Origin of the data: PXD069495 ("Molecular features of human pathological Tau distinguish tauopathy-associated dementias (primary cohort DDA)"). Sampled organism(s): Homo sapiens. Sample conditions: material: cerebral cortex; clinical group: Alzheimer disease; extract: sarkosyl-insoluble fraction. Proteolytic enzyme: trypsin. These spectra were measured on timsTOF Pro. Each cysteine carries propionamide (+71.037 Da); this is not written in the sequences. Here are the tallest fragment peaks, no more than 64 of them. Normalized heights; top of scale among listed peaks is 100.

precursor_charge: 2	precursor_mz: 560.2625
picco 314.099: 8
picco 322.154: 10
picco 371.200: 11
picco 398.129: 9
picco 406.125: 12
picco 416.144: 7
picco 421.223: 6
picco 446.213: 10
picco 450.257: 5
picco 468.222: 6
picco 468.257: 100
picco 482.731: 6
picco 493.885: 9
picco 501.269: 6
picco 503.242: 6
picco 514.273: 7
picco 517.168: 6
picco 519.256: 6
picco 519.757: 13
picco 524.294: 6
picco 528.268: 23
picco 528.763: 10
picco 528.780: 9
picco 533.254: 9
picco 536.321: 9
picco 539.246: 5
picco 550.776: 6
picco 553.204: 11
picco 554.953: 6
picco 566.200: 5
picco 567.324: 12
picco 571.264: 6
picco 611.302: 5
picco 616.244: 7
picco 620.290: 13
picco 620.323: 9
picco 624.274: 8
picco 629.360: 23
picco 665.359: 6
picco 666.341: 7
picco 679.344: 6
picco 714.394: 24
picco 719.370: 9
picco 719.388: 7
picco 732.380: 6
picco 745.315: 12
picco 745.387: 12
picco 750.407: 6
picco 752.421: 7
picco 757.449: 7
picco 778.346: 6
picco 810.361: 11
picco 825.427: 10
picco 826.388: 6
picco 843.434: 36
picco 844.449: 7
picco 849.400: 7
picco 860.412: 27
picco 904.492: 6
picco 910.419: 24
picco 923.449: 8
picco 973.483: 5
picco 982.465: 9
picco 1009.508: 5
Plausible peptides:
#1 M[Oxidation]EEFVPHSK (very high)
Mods: oxidation on M1
Molecular formula: C49H74N12O16S
Bond coverage: 5 of 8
Protein match: Nck-associated protein 1 (NCKAP1, Q9Y2A7)
Protein's organism: Homo sapiens
Observed mass: 1118.510 Da
Specificity: one end was not made by the enzyme
What each peak is:
picco 314.099: 8 = ?
picco 322.154: 10 = ?
picco 371.200: 11 = y3
picco 398.129: 9 = ?
picco 406.125: 12 = b3
picco 416.144: 7 = ?
picco 421.223: 6 = ?
picco 446.213: 10 = ?
picco 450.257: 5 = ?
picco 468.222: 6 = ?
picco 468.257: 100 = y4
picco 482.731: 6 = ?
picco 493.885: 9 = ?
picco 501.269: 6 = ?
picco 503.242: 6 = ?
picco 514.273: 7 = ?
picco 517.168: 6 = ?
picco 519.256: 6 = ?
picco 519.757: 13 = ?
picco 524.294: 6 = ?
picco 528.268: 23 = ?
picco 528.763: 10 = ?
picco 528.780: 9 = ?
picco 533.254: 9 = ?
picco 536.321: 9 = ?
picco 539.246: 5 = ?
picco 550.776: 6 = ?
picco 553.204: 11 = b4
picco 554.953: 6 = ?
picco 566.200: 5 = ?
picco 567.324: 12 = y5
picco 571.264: 6 = ?
picco 611.302: 5 = ?
picco 616.244: 7 = ?
picco 620.290: 13 = ?
picco 620.323: 9 = ?
picco 624.274: 8 = ?
picco 629.360: 23 = ?
picco 665.359: 6 = ?
picco 666.341: 7 = ?
picco 679.344: 6 = ?
picco 714.394: 24 = y6
picco 719.370: 9 = ?
picco 719.388: 7 = ?
picco 732.380: 6 = ?
picco 745.315: 12 = ?
picco 745.387: 12 = ?
picco 750.407: 6 = ?
picco 752.421: 7 = ?
picco 757.449: 7 = ?
picco 778.346: 6 = ?
picco 810.361: 11 = ?
picco 825.427: 10 = y7-H2O
picco 826.388: 6 = ?
picco 843.434: 36 = y7
picco 844.449: 7 = ?
picco 849.400: 7 = ?
picco 860.412: 27 = ?
picco 904.492: 6 = ?
picco 910.419: 24 = ?
picco 923.449: 8 = ?
picco 973.483: 5 = ?
picco 982.465: 9 = ?
picco 1009.508: 5 = ?